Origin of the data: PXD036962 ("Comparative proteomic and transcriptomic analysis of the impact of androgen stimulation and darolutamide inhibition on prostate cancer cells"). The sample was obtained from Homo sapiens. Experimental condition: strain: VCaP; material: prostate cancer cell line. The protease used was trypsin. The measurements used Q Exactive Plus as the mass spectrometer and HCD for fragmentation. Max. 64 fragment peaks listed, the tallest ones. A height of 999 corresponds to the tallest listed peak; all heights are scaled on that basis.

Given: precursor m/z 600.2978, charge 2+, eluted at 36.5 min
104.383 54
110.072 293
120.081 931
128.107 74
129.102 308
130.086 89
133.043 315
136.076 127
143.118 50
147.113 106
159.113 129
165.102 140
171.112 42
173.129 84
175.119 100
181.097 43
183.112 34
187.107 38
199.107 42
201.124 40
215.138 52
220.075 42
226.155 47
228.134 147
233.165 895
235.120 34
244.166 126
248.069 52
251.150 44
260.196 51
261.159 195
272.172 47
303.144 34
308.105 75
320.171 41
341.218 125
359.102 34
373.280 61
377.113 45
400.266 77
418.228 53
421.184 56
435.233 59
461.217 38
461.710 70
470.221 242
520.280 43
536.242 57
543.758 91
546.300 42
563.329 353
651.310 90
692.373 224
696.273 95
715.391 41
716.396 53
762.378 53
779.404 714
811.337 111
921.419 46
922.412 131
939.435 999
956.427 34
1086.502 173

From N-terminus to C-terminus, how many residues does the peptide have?
The peptide has 9 residues.

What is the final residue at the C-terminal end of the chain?
K, that is, lysine.

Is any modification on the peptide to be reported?
Yes, the following: carbamidomethylation on C4 and carbamidomethylation on C7.

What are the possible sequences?
LFKC[+57.0215]KEC[+57.0215]SK (confidence 98%)

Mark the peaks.
147.113 → y1
651.310 → y5
811.337 → y6
939.435 → y7
470.221 → y7++
1086.502 → y8
543.758 → y8++
261.159 → b2
129.102 → y1-H2O
130.086 → y1-NH3
921.419 → y7-H2O
922.412 → y7-NH3
461.217 → y7-H2O++
461.710 → y7-NH3++
233.165 → a2
220.075 → int(C[+57.0215]S-CO)
248.069 → int(C[+57.0215]S)
359.102 → int(EC[+57.0215]S-H2O)
377.113 → int(EC[+57.0215]S)
120.081 → Imm-F
133.043 → Imm-C(cam)